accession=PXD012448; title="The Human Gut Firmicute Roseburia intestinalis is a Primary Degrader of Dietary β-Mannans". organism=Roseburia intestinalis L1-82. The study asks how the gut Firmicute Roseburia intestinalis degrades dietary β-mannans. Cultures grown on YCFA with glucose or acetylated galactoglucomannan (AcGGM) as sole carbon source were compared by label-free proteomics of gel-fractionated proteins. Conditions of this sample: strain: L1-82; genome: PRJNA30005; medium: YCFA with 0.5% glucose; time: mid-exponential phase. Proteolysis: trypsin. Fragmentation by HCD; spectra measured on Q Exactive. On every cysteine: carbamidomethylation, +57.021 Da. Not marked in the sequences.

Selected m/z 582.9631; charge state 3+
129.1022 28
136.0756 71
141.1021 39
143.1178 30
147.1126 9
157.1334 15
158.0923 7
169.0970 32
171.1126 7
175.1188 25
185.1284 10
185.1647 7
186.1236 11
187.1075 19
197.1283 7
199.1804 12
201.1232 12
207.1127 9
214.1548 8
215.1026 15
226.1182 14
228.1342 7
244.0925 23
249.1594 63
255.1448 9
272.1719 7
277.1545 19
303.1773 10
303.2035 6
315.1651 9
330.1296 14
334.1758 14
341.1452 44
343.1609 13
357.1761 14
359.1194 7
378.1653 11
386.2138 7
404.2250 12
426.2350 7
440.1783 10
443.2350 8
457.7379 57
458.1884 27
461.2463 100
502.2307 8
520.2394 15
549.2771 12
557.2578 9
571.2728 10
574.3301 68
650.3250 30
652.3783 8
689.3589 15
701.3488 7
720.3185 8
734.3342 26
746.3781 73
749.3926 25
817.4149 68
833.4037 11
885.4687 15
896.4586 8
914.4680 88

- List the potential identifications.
  YIGADVDVPAGDIGTGAR 99%

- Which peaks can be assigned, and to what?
  y5 = 461.2463, y10 = 914.4680, y8 = 746.3781, imm. Y = 136.0756, y9 = 817.4149, y6 = 574.3301, a2 = 249.1594, y10²⁺ = 457.7379, int. PAGD = 341.1452, int. PA-CO = 141.1021, int. PA = 169.0970, int. IG-CO = 143.1178, b7 = 734.3342, y1 = 175.1188, int. GAD = 244.0925, b2 = 277.1545, int. DV-CO = 187.1075, b5 = 520.2394, y7 = 689.3589, int. DV = 215.1026, int. PAG = 226.1182, int. IGAD = 357.1761, int. DVD = 330.1296, b3 = 334.1758, int. GADV = 343.1609, y4 = 404.2250, b8 = 833.4037, y3 = 303.1773, y5-H2O = 443.2350, y10-H2O = 896.4586, b5-H2O = 502.2307, int. VP = 197.1283, y1-NH3 = 158.0923, int. IG = 171.1126, y4-H2O = 386.2138

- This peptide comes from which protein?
  Glutamate dehydrogenase (gdh, C7G5J4), residues 155 to 172.